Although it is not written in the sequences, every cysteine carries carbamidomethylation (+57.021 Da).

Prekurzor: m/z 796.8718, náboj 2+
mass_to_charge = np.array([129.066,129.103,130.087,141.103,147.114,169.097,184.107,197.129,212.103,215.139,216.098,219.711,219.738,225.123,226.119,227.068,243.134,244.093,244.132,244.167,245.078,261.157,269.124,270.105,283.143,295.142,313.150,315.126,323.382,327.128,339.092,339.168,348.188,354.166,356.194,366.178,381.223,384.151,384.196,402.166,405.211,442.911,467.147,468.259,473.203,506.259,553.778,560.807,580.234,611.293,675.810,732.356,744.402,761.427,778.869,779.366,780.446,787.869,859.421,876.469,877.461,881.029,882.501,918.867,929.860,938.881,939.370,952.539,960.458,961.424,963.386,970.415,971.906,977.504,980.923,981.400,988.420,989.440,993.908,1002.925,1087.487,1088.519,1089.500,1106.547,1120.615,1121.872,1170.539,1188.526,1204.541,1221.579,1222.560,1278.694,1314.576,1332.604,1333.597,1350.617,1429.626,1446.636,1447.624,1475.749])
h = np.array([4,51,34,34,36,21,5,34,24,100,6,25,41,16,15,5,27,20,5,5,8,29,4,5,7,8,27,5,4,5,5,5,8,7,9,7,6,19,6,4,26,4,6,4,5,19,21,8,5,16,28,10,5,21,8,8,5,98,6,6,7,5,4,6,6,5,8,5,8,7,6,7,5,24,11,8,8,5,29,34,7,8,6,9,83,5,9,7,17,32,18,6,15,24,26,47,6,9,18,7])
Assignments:
147.114: y_1 +K
261.157: y_2 +N
348.188: y_3 +S
405.211: y_4 +G
506.259: y_5 +T
761.427: y_7 +RV
381.223: y_7^2
876.469: y_8 +D
977.504: y_9 +T
1106.547: y_10 +E
553.778: y_10^2
1221.579: y_11 +D
611.293: y_11^2
1350.617: y_12 +E
675.810: y_12^2
732.356: y_13^2 +I
243.134: b_2 +EI
988.420: b_8
1087.487: b_9 +V
1188.526: b_10 +T
1332.604: b_12 +GS
1446.636: b_13 +N
129.103: y_1-18
130.087: y_1-17
244.132: y_2-17
744.402: y_7-17
859.421: y_8-17
1088.519: y_10-18
1089.500: y_10-17
1204.541: y_11-17
1333.597: y_12-17
225.123: b_2-18
354.166: b_3-18
970.415: b_8-18
1170.539: b_10-18
1314.576: b_12-18
1429.626: b_13-17
215.139: a_2
787.869: prec-18^2
227.068: internal ED-18
245.078: internal ED
Hits:
1) EIEDETDRVTGSNK, 0.99
Theoretical neutral mass: 1591.7326 Da
Mass error: -2.2 ppm
Backbone bonds with an ion: 13 of 13
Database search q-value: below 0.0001

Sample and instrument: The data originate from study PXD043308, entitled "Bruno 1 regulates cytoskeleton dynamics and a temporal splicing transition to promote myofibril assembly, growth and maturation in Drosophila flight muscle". The sample comes from Drosophila melanogaster. Sample details: material: flight muscle. The proteins had been digested by trypsin. Fragment spectra were generated by HCD and measured on Q Exactive HF.